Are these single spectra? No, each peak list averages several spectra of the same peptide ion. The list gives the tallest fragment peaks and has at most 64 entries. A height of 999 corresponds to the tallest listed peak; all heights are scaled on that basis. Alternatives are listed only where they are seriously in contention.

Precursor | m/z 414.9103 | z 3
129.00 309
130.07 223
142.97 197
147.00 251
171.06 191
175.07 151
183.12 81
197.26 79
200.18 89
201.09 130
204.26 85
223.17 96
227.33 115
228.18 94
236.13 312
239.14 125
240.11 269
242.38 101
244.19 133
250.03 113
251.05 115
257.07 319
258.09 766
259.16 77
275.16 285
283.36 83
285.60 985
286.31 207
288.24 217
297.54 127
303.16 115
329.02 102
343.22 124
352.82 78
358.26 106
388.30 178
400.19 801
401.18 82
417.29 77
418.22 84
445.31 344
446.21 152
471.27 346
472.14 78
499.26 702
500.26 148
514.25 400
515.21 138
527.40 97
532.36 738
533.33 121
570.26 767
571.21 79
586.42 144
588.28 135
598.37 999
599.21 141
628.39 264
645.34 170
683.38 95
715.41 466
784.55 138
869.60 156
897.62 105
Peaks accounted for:
ion	m/z
y1	147.00
y2	275.16
y3	388.30
y4	445.31
y4++	223.17
y5	532.36
y6	645.34
y11++	586.42
b2	129.00
b3	244.19
b4	400.19
b5	499.26
b6	598.37
y2-H2O	257.07
y5-H2O	514.25
y6-NH3	628.39
a5	471.27
b4 isotope	401.18
y5-H2O isotope	515.21
y5 isotope	533.33
b6 isotope	599.21
Potential peptides:
1. AGDRVVISGLQK: 0.99
Molecular formula: C53H95N17O17
Intensity explained: 46%
Species: Escherichia coli
Order taken from the database: none

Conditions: The material is from Escherichia coli. Fragmentation by HCD. Fragment tolerance: 0.5 m/z.